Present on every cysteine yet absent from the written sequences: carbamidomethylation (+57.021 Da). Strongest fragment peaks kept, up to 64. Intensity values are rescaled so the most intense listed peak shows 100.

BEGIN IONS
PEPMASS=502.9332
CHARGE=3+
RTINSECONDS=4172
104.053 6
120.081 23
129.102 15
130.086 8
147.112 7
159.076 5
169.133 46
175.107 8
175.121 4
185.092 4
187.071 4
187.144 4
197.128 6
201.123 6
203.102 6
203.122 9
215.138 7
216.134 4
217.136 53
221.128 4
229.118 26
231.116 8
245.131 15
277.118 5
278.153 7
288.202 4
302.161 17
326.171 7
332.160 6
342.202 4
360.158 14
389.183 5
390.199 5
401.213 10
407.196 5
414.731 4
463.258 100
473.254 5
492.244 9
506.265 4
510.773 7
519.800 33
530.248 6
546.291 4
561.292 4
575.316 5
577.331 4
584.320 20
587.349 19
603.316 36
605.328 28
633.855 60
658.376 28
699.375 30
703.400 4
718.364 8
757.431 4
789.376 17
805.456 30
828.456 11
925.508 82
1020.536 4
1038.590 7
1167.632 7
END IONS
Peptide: SKFEIIADPVEMK
Estimated confidence: almost certain
Formula: C68H111N15O21S
Theoretical neutral mass: 1505.7800 Da
Mass error: -1.5 ppm
Intensity explained: 21%
Cleavages seen: 9 of 12
Observed mass: 1505.778 Da
Order not shown by the fragments: S1-K2, F3-E4, A7-D8
What each peak is: 603.316 = y5, 605.328 = b5, 120.081 = F immonium, 789.376 = y7, 302.161 = y5 2+, 129.102 = y1-H2O, 492.244 = b4, 130.086 = y1-NH3, 147.112 = y1, 278.153 = y2, 104.053 = M immonium, 407.196 = y3, 389.183 = y3-H2O, 216.134 = b2, 506.265 = y4, 577.331 = a5

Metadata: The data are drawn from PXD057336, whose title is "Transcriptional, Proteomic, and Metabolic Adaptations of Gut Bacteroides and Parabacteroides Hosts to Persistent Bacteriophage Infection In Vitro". The protein sample was treated with trypsin for digestion. Instrument and fragmentation method: Orbitrap Exploris 480, HCD.